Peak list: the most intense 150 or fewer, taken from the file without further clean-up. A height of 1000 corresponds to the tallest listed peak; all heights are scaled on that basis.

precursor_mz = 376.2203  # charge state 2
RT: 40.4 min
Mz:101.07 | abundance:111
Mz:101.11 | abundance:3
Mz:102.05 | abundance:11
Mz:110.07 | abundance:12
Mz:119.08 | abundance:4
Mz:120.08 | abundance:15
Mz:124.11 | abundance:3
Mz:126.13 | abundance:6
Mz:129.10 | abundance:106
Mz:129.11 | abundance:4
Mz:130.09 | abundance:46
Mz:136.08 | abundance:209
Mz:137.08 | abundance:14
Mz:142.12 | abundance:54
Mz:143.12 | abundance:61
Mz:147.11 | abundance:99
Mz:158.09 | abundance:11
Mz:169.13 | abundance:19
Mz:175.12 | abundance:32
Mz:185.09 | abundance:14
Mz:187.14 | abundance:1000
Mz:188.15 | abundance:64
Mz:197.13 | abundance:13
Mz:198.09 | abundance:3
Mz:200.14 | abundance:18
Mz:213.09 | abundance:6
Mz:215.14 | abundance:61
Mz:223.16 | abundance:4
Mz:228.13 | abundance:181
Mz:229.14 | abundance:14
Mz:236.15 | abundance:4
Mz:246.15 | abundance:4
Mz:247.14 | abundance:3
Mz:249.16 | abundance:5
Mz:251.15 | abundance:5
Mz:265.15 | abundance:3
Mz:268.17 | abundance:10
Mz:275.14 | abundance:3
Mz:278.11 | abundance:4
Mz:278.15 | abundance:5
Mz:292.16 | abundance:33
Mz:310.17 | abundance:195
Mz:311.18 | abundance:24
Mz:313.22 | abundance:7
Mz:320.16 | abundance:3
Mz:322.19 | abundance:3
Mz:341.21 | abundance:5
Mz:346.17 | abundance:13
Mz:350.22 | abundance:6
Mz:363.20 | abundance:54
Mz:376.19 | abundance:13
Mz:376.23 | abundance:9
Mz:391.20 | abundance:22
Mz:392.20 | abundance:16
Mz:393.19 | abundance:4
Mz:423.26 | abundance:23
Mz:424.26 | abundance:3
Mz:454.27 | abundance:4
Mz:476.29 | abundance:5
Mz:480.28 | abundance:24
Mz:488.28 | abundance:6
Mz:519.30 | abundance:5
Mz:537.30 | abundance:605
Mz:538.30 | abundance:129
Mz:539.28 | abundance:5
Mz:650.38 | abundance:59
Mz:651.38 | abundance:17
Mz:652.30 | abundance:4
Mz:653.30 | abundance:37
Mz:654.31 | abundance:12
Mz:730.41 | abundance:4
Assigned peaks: imm(K) 101.11, y1-H2O+ 129.10, y1-NH3+ 130.09, imm(Y) 136.08, imm(Y) isotope 137.08, y1+ 147.11, a2+ 187.14, a2+ isotope 188.15, b2-H2O+ 197.13, b2+ 215.14, internal-IGG 228.13, internal-IGG isotope 229.14, y2-H2O+ 292.16, y2+ 310.17, y2+ isotope 311.18, internal-IGGL 341.21, internal-GGLY 391.20, y3+ 423.26, y3+ isotope 424.26, y4+ 480.28, y5+ 537.30, y5+ isotope 538.30, y6+ 650.38, y6+ isotope 651.38
Likeliest peptide: TIGGLYK [99%]
Mods: none; Chemical formula: C35H58N8O10; Calculated monoisotopic mass: 750.4276 Da; Precursor mass error: -2.1 ppm; Cleavages seen: 6 of 6; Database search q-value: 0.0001; Protein match: S1 motif domain-containing protein (VC_1503, Q9KRY0); Protein positions: 278-284; Species: Vibrio cholerae; Order not shown by the fragments: none

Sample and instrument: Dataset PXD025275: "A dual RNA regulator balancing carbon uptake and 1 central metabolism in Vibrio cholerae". Organism: Vibrio cholerae O1 biovar El Tor str. N16961. Sample details: material: cell lysate immunoprecipitate; genotype: wild type with SPA-tagged vcdP over-expression plasmid; treatment: anti-FLAG pull-down; medium: LB; time: mid-log phase. Peptides were produced with trypsin as the protease. Instrument: Q Exactive Plus (fragmentation by HCD).